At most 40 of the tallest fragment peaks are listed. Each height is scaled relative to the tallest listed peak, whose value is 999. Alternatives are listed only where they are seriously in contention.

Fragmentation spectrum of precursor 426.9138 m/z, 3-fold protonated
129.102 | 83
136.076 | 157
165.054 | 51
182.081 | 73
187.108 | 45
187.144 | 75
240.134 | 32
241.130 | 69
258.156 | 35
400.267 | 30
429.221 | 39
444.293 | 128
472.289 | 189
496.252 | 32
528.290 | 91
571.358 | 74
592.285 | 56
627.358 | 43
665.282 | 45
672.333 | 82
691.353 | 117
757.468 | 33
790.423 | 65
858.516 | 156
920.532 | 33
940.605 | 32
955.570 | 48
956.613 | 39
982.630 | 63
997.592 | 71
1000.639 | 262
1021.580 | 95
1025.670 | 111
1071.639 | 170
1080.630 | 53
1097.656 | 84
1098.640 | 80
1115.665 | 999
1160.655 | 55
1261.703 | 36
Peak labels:
- b4, 472.289
- Imm-Y, 136.076
- a4, 444.293
- y5-NH3, 691.353
- y8, 1021.580
- b9, 1097.656
- b5, 571.358
- y1, 182.081
- b2-NH3, 241.130
- y6-NH3, 790.423
- b8, 982.630
- y4-NH3, 592.285
- y9-NH3, 1160.655
- b9-NH3, 1080.630
- b2, 258.156
- y7, 920.532
Best candidate: TRTIVVRRDY (99%)
Formula: C55H95N19O16 | Mass error: -0.7 ppm | Explained intensity: 33% | Species: Caenorhabditis elegans | Observed mass: 1277.720 Da | Termini: one end was not made by the enzyme | Stretches of unproven order: T1-R2, V6-R8

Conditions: Sample species: Caenorhabditis elegans. Peptides were produced with chymotrypsin as the protease.